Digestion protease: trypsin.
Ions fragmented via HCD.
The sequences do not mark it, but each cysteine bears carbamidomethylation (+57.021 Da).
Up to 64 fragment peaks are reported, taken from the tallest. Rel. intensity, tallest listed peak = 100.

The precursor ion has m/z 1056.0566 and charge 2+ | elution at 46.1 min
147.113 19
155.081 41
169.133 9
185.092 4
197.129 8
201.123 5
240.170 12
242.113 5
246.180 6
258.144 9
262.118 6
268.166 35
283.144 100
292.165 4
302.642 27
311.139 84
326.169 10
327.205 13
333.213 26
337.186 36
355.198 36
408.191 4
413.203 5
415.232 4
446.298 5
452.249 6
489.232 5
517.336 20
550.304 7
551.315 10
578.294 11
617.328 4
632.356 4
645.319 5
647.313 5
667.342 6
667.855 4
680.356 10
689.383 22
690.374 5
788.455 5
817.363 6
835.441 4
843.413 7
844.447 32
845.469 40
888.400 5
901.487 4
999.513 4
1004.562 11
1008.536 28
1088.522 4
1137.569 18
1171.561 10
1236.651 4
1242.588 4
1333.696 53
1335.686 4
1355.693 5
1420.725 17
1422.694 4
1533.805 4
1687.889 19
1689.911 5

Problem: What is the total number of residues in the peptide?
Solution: Residue count: 20.

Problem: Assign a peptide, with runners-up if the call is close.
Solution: FYIPGLSPVEYGVGDAISVK
Assignment confidence: 0.99

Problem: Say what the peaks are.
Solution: 147.11 (y1) | 155.08 (internal PG) | 169.13 (internal PV-CO) | 185.09 (internal SP) | 197.13 (internal PV) | 201.12 (internal LS) | 246.18 (y2) | 258.14 (internal GLS) | 268.17 (internal IPG) | 283.14 (a2) | 311.14 (b2) | 326.17 (internal PVE) | 333.21 (y3) | 355.20 (internal PGLS) | 413.20 (internal SPVE) | 446.30 (y4) | 452.25 (internal PGLSP) | 489.23 (internal PVEY) | 517.34 (y5) | 550.30 (a5) | 551.32 (internal PGLSPV) | 578.29 (b5) | 632.36 (y6) | 645.32 (internal PVEYGV) | 667.34 (y13++) | 689.38 (y7) | 788.46 (y8) | 835.44 (y17-H2O++) | 844.45 (y17++) | 845.47 (y9) | 1008.54 (y10) | 1137.57 (y11) | 1236.65 (y12) | 1333.70 (y13) | 1420.73 (y14) | 1533.81 (y15) | 1687.89 (y17)

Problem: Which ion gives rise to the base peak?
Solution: The ion a2 accounts for m/z 283.144: the first 2 residues (FY), charge 1+, minus CO.

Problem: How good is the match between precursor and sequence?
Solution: Compared with the calculated m/z (1056.0566), the error amounts to 0.0 ppm.

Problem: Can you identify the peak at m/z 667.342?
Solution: Identity of m/z 667.342: y13++ - the last 13 residues (PVEYGVGDAISVK), charge 2+.

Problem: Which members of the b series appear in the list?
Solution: b2 and b5.